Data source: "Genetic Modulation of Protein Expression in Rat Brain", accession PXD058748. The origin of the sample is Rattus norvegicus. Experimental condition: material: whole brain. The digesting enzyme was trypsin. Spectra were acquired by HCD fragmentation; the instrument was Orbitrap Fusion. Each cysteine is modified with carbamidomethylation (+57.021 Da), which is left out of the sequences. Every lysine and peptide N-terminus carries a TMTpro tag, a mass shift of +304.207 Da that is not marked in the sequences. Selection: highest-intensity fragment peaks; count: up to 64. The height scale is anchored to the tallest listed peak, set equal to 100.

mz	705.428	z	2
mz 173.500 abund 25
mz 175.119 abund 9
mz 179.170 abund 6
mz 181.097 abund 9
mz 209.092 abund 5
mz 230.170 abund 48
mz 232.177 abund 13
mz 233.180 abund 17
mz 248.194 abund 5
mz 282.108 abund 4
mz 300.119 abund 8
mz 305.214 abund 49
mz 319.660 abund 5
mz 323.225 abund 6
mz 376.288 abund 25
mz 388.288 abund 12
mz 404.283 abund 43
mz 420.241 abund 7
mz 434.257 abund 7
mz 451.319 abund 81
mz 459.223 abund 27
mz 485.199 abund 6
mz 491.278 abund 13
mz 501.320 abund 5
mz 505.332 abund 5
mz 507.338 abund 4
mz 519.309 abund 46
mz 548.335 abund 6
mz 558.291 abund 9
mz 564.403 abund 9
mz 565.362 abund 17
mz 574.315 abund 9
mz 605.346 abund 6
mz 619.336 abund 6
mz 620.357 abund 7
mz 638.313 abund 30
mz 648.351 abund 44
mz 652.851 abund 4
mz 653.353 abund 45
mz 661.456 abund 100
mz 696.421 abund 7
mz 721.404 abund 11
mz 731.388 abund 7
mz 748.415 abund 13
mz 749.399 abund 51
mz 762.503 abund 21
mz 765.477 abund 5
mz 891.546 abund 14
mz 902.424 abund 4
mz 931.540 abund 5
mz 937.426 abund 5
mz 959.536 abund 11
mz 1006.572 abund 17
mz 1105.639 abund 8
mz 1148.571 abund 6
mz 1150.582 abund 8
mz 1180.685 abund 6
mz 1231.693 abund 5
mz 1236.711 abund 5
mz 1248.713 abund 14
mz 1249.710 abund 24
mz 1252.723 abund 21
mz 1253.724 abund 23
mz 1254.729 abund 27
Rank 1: VDETPLK
Chance of being right: 99%
PTMs: only the fixed ones
Calculated mass: 1408.8423 Da
Matched intensity: 50%
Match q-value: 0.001
Observed mass: 1408.841 Da
Assignments: 305.214 intact tag, 376.288 a1, 404.283 b1, 451.319 y1, 519.309 b2, 564.403 y2, 620.357 a3, 648.351 b3, 661.456 y3, 696.421 p-18^2, 721.404 a4, 731.388 b4-18, 749.399 b4, 762.503 y4, 891.546 y5, 931.540 a6, 959.536 b6, 1006.572 y6